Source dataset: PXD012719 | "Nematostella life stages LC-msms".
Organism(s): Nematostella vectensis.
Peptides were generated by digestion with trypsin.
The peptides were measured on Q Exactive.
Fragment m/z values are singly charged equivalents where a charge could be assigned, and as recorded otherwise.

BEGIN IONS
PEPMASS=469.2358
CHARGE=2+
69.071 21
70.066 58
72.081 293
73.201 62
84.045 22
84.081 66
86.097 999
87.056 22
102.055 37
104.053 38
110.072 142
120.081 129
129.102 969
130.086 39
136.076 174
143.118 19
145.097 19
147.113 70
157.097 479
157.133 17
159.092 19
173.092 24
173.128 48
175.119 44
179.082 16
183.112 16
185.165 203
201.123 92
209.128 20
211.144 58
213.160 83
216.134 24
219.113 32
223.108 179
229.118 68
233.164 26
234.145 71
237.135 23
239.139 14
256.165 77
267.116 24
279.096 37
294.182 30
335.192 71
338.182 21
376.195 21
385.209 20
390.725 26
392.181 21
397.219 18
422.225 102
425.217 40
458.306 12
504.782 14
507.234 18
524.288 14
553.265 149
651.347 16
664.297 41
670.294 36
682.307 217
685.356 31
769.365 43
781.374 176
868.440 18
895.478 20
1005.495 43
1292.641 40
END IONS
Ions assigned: 86.10 [L/I immonium]; 129.10 [a1]; 157.10 [b1]; 72.08 [V immonium]; 682.31 [y6]; 781.37 [y7]; 553.27 [y5]; 422.23 [y4]; 201.12 [int VE-CO]; 256.17 [b2]; 335.19 [y3]; 234.15 [y2]; 147.11 [y1]; 229.12 [int VE]; 84.08 [K-NH3 immonium]; 664.30 [y6-H2O]; 130.09 [y1-NH3]; 104.05 [M immonium]; 102.06 [E immonium]; 216.13 [y2-H2O]; 84.05 [E-H2O immonium]; 385.21 [b3]
Peptide: [+43.0058]-IVEMSTSK, fairly confident, 90%
Elemental formula: C38H68N10O15S | Calculated mass: 936.4586 Da | Precursor mass error: -1.7 ppm | Intensity explained: 67% | From protein: Eukaryotic translation initiation factor 5A (NEMVEDRAFT_v1g176002, A7T0N1) | Position in protein: 43-50 | Taxon: Nematostella vectensis | Precursor neutral mass: 936.457 Da